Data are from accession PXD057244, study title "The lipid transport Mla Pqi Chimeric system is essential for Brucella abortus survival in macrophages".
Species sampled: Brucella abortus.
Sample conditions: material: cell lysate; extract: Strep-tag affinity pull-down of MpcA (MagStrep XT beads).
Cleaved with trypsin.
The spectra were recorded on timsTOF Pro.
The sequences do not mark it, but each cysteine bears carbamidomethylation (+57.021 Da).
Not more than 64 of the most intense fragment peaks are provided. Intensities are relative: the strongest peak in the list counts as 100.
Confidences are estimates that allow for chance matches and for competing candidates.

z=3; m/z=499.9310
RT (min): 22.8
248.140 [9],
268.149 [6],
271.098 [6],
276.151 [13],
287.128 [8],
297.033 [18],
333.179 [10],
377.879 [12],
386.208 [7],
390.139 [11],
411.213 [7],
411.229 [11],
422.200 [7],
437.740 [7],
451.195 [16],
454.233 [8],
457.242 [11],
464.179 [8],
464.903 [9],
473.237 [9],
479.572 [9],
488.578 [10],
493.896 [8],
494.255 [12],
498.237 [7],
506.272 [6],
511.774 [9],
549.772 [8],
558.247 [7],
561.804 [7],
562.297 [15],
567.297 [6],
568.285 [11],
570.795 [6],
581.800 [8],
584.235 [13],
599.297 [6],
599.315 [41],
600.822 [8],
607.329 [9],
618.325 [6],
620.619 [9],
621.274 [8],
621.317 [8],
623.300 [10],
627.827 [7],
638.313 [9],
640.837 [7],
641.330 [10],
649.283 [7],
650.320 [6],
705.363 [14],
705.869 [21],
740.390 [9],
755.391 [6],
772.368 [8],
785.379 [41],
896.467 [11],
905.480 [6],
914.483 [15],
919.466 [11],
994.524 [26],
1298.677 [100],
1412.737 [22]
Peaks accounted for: {"y2+ +EK": 276.151, "y5+ +FNT": 638.313, "y6+ +F": 785.379, "y7++ +K": 457.242, "y10++ +GQV": 599.315, "y11+ +T": 1298.677, "y4-H2O+": 473.237, "y8-H2O+": 994.524, "y9-H2O++": 561.804, "y9-NH3++": 562.297, "y11-H2O++": 640.837, "y11-NH3++": 641.330, "y12-NH3++": 705.363, "precursor-NH3+++": 494.255, "y12-NH3++ M+1": 705.869}
Peptide call: AQTGQVKFFNTEK
ID confidence: confident, 99%
PTMs: none
Calculated mass: 1496.7623 Da
Error: +5.9 ppm
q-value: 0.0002
Taxon: Brucella abortus
Order not fixed by the main ion series: A1-Q2, G4-V6, F9-T11, E12-K13